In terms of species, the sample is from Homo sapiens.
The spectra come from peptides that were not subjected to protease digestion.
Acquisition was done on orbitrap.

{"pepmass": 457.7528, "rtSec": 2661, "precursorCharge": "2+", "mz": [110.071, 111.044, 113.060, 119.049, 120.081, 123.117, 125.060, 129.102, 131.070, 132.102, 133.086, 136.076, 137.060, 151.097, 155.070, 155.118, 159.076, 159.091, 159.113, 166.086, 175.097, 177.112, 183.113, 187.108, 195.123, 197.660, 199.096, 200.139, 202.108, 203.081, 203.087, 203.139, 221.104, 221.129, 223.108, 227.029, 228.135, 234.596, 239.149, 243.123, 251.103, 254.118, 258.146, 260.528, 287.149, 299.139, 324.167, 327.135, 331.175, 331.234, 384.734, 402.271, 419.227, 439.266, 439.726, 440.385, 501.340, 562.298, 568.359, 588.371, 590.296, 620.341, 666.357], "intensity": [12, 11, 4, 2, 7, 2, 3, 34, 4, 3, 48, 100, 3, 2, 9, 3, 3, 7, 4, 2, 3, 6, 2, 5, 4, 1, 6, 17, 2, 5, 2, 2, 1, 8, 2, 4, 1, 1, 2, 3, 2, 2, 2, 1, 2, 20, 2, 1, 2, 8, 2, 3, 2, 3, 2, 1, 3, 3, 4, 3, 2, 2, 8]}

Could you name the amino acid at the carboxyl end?
L/I, that is, leucine or isoleucine.

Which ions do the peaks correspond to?
132.102 (y1 +L), 203.139 (y2 +A), 331.234 (y3 +K), 402.271 (y4 +A), 501.340 (y5 +V), 588.371 (y6 +S), 327.135 (b2 +YY), 299.139 (a2), 258.146 (int. SVA), 136.076 (Imm-Y)

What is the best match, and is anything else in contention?
YYSVAKAL
Confidence: high, 99%